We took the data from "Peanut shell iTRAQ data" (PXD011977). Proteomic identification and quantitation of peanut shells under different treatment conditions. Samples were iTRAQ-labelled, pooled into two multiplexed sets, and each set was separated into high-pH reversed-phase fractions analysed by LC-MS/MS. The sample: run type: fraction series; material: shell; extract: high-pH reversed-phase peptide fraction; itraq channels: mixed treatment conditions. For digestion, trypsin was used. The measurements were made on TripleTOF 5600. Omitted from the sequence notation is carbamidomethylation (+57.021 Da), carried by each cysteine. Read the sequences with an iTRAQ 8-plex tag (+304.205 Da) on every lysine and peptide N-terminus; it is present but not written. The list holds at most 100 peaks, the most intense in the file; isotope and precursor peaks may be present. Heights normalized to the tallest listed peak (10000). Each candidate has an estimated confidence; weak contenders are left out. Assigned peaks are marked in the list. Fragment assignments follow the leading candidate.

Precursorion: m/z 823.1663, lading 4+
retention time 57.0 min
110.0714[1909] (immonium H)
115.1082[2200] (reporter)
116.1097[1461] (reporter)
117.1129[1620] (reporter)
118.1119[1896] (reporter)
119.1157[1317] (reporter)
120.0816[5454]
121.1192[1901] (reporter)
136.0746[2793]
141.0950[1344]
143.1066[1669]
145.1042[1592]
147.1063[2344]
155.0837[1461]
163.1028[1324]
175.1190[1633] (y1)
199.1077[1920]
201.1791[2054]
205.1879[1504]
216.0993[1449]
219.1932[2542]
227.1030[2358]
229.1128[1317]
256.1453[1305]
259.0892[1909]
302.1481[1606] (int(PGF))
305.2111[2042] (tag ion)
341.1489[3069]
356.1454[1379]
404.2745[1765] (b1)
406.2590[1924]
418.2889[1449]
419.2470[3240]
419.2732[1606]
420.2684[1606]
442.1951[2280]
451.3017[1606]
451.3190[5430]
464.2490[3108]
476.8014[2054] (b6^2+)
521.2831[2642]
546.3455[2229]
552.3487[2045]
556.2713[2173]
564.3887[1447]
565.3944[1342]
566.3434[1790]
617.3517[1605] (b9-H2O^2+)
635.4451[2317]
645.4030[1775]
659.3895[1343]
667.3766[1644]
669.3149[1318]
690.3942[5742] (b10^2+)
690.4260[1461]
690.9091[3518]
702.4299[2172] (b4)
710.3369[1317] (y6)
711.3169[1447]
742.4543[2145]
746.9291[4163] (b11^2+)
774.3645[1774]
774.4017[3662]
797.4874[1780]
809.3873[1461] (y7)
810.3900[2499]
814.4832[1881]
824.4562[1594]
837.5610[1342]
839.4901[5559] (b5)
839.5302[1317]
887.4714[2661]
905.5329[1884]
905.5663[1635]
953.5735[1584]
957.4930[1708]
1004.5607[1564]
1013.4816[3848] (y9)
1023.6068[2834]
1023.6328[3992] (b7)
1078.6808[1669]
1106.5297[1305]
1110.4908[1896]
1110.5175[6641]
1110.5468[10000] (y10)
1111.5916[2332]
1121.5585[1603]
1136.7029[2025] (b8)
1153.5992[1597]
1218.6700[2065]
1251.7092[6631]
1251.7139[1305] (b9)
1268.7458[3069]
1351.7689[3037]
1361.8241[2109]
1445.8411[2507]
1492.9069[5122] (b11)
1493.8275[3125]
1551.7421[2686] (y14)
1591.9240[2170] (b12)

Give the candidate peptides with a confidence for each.
1) VLQGHIALDQLVFPENTPGFVMDAFAR - 99%

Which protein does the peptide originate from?
Xaa-Pro aminopeptidase P (Ahy_B06g081049, A0A444YJZ9), residues 548 to 574 (other genes whose proteins hold it: 1).

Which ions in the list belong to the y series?
y1, y6, y7, y9, y10 and y14.

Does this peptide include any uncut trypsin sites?
Count: 0.

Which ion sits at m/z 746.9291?
The ion at m/z 746.9291 is b11^2+, corresponding to the first 11 residues (VLQGHIALDQL), charge 2+.